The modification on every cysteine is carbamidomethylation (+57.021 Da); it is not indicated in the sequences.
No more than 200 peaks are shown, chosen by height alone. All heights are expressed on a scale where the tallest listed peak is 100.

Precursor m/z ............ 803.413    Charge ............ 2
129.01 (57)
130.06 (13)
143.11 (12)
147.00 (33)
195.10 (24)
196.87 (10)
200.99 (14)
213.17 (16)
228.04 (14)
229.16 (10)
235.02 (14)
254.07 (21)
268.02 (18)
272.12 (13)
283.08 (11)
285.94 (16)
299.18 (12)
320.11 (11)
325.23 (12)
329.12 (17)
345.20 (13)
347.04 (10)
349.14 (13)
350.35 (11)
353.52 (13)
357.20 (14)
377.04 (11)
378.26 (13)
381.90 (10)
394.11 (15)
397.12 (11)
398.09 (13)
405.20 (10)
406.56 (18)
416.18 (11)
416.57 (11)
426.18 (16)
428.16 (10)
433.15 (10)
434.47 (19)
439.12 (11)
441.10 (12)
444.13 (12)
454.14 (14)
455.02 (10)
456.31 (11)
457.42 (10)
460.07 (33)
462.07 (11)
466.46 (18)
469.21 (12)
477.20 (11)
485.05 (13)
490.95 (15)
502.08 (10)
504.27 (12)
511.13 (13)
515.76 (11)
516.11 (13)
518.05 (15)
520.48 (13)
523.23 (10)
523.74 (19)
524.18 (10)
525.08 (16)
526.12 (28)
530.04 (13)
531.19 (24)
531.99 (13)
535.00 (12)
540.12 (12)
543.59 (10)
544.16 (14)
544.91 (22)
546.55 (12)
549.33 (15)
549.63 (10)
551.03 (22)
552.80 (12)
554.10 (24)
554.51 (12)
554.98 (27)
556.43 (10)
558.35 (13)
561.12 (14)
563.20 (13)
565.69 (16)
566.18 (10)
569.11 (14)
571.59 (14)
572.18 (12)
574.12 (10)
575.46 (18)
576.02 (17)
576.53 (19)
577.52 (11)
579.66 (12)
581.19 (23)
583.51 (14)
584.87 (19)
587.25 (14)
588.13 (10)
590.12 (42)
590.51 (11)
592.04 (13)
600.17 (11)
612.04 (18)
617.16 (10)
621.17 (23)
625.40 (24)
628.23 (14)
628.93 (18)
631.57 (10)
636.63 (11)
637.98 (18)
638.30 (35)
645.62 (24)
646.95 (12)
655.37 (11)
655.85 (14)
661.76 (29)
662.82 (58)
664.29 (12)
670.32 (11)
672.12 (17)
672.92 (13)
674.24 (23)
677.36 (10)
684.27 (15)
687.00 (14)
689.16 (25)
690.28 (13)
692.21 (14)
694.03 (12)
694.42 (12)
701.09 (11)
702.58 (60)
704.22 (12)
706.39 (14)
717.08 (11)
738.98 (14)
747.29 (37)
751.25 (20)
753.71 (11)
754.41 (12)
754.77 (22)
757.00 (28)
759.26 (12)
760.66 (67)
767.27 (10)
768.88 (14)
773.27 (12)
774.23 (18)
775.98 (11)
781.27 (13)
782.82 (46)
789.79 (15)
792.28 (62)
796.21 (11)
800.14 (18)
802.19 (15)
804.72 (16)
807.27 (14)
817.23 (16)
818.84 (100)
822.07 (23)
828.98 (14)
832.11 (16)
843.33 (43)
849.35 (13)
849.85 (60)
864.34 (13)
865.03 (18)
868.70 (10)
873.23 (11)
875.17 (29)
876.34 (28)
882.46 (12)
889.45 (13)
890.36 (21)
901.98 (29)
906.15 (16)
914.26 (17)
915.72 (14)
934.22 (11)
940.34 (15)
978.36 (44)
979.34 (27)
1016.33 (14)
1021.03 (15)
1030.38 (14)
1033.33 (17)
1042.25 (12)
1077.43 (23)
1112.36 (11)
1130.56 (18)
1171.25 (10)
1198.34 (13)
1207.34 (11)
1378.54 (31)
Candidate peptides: {"VKESESEQIVQAMK": "strong, 90%"}
PTMs: none; Molecular formula: C67H116N18O25S; Theoretical neutral mass: 1604.8080 Da; Matched intensity: 8%; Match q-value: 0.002; Neutral mass: 1604.811 Da
Marked peaks: 129.01 -> y1-H2O; 147.00 -> y1; 228.04 -> b2; 329.12 -> a3; 349.14 -> y3; 357.20 -> b3; 416.18 -> a4; 426.18 -> b4-H2O; 444.13 -> b4; 477.20 -> y4; 817.23 -> y7; 1030.38 -> b9; 1033.33 -> y9; 1378.54 -> y12

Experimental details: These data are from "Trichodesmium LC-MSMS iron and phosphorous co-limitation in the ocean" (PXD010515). Taxon: Trichodesmium erythraeum IMS101. Recorded for this sample: strain: IMS101. Digested with trypsin. Acquisition was done on Orbitrap Fusion. Low-resolution MS/MS; allow 0.5 m/z on fragment masses.